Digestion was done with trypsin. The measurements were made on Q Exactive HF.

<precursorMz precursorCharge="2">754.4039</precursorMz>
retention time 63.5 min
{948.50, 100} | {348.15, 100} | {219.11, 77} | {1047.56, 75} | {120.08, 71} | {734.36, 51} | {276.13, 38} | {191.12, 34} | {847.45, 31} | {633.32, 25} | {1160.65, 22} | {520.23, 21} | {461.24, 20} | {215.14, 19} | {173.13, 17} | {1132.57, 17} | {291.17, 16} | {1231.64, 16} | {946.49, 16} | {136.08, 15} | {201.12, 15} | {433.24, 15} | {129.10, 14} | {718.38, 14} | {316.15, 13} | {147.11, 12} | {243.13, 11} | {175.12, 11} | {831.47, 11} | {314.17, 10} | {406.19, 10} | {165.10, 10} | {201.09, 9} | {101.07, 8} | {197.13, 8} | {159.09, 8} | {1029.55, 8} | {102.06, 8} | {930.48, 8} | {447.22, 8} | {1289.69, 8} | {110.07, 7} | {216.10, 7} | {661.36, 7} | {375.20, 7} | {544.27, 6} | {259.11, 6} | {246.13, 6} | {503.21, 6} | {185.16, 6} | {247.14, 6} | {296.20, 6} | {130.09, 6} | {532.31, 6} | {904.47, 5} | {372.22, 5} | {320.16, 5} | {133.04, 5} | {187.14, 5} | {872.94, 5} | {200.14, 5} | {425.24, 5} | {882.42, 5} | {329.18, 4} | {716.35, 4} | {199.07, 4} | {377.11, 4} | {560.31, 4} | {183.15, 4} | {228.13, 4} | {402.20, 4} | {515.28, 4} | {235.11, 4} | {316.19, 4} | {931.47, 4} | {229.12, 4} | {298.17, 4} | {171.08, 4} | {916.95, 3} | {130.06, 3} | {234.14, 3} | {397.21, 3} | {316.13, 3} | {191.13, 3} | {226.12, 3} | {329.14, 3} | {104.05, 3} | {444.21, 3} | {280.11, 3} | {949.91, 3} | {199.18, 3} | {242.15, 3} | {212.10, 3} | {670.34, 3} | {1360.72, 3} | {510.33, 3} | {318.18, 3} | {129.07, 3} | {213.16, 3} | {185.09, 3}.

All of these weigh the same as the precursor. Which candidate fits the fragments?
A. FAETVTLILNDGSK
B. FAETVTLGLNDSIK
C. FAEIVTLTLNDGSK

FAEIVTLTLNDGSK, listed as C. For the b and y ions, the match counts are 11 for A, 6 for B and 18 for C.

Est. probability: 0.99
Peak labels: 147.11 is y1; 234.14 is y2; 291.17 is y3; 406.19 is y4; 520.23 is y5; 633.32 is y6; 734.36 is y7; 847.45 is y8; 948.50 is y9; 1047.56 is y10; 1160.65 is y11; 1289.69 is y12; 1360.72 is y13; 219.11 is b2; 348.15 is b3; 461.24 is b4; 560.31 is b5; 661.36 is b6; 129.10 is y1-H2O; 130.09 is y1-NH3; 503.21 is y5-NH3; 716.35 is y7-H2O; 930.48 is y9-H2O; 931.47 is y9-NH3; 1029.55 is y10-H2O; 515.28 is y10-H2O 2+; 191.12 is a2; 320.16 is a3; 433.24 is a4; 532.31 is a5; 173.13 is int VT-CO; 185.16 is int IV-CO; 187.14 is int TL-CO; 197.13 is int TL-H2O; 200.14 is int LN-CO; 201.09 is int AE; 201.12 is int VT; 213.16 is int IV; 215.14 is int TL; 228.13 is int LN; 243.13 is int EI; 298.17 is int TLT-H2O; 314.17 is int AEI; 316.19 is int TLT; 329.18 is int TLN; 444.21 is int TLND; 102.06 is imm. E; 120.08 is imm. F